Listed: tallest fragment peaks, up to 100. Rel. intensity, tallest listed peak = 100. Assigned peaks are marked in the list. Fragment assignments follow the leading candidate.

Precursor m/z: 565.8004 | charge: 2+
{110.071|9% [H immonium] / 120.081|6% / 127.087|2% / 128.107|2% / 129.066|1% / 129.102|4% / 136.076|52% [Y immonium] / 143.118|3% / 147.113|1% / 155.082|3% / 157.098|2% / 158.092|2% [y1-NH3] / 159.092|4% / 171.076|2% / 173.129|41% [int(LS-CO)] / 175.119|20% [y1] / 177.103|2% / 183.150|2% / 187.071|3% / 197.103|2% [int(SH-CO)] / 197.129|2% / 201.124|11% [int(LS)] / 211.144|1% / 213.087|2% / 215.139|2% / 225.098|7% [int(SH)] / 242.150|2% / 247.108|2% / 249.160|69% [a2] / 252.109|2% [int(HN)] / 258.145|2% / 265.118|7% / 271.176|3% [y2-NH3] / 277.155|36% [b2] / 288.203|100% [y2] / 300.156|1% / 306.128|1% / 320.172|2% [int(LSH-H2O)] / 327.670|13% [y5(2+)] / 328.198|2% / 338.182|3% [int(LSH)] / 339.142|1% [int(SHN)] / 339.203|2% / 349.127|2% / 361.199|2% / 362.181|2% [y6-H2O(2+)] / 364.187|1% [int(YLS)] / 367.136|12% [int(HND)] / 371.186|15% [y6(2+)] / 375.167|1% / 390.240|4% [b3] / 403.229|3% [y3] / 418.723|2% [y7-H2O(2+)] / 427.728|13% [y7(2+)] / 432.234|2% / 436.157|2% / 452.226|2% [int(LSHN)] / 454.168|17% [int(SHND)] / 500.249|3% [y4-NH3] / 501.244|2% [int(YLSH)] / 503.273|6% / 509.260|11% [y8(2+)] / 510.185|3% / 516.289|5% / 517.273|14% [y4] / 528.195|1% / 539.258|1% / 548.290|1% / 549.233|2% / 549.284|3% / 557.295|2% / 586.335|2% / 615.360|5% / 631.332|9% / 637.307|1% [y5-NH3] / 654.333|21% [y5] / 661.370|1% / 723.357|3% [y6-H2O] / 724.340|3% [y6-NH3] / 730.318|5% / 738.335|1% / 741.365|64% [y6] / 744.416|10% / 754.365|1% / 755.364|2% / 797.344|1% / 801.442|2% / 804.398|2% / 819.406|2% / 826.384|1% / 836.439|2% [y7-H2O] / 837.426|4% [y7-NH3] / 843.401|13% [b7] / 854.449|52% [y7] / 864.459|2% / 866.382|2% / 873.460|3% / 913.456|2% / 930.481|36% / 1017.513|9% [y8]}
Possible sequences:
#1 LYLSHNDIR (99%)
Calculated mass: 1129.5880 Da
Precursor mass error: -1.6 ppm
Backbone bonds with an ion: 8 of 8
Protein match: Chondroadherin (CHAD, O15335)
Residues: 104-112
Observed mass: 1129.586 Da
Specificity: one end was not made by the enzyme
Order not fixed by the main ion series: none

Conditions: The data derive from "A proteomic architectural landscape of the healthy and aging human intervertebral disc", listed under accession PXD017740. organism=Homo sapiens. Sample details: material: intervertebral disc; extract: 4M guanidine hydrochloride extract, tryptic peptides; fraction: high pH reversed-phase fraction 2. Protease for the digest: trypsin. The fragmentation method was HCD, and the measurements were made on Orbitrap Fusion Lumos.